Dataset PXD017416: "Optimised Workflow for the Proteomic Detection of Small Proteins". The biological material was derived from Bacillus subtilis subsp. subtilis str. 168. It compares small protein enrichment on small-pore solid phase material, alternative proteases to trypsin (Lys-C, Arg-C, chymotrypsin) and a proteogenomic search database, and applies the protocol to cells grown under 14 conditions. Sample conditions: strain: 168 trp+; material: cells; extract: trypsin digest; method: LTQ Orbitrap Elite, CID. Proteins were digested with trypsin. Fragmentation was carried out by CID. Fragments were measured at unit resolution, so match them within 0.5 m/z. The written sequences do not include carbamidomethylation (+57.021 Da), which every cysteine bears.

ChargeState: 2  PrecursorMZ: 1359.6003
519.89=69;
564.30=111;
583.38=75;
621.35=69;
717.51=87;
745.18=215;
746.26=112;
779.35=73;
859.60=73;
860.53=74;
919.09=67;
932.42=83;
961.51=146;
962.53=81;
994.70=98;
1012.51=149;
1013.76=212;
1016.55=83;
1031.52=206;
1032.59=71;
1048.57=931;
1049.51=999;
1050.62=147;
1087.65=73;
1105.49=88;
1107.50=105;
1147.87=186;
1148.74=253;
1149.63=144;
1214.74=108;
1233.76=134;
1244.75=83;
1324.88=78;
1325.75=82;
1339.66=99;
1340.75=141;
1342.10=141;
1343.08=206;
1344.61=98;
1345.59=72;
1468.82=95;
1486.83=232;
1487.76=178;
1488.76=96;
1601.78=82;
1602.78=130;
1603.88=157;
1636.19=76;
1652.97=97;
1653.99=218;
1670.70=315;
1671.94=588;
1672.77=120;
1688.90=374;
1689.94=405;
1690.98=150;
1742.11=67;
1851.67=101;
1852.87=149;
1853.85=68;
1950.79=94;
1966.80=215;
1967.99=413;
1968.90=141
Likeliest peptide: TSMYGVLDYSDEPLVSTDYNTNPH [high, 90%]
Theoretical neutral mass: 2717.1803 Da | Intensity explained: 39% | Bond coverage: 8 of 23 | Organism: Bacillus subtilis | Measured neutral mass: 2717.186 Da
Fragment matches:
519.89=69 (?);
564.30=111 (y5-H2O);
583.38=75 (?);
621.35=69 (b6-H2O);
717.51=87 (?);
745.18=215 (?);
746.26=112 (?);
779.35=73 (?);
859.60=73 (?);
860.53=74 (y7);
919.09=67 (?);
932.42=83 (?);
961.51=146 (y8);
962.53=81 (y8+i);
994.70=98 (?);
1012.51=149 (b9-H2O);
1013.76=212 (?);
1016.55=83 (?);
1031.52=206 (y9-NH3 or y18-H2O^2);
1032.59=71 (?);
1048.57=931 (y9);
1049.51=999 (?);
1050.62=147 (?);
1087.65=73 (?);
1105.49=88 (?);
1107.50=105 (?);
1147.87=186 (?);
1148.74=253 (?);
1149.63=144 (?);
1214.74=108 (b11-H2O);
1233.76=134 (?);
1244.75=83 (?);
1324.88=78 (?);
1325.75=82 (?);
1339.66=99 (y12-H2O);
1340.75=141 (y12-NH3);
1342.10=141 (?);
1343.08=206 (?);
1344.61=98 (?);
1345.59=72 (?);
1468.82=95 (y13-H2O);
1486.83=232 (y13);
1487.76=178 (y13+i);
1488.76=96 (?);
1601.78=82 (y14);
1602.78=130 (?);
1603.88=157 (?);
1636.19=76 (?);
1652.97=97 (b15-H2O);
1653.99=218 (?);
1670.70=315 (b15);
1671.94=588 (?);
1672.77=120 (?);
1688.90=374 (y15);
1689.94=405 (y15+i);
1690.98=150 (?);
1742.11=67 (?);
1851.67=101 (y16);
1852.87=149 (?);
1853.85=68 (?);
1950.79=94 (?);
1966.80=215 (y17);
1967.99=413 (?);
1968.90=141 (?)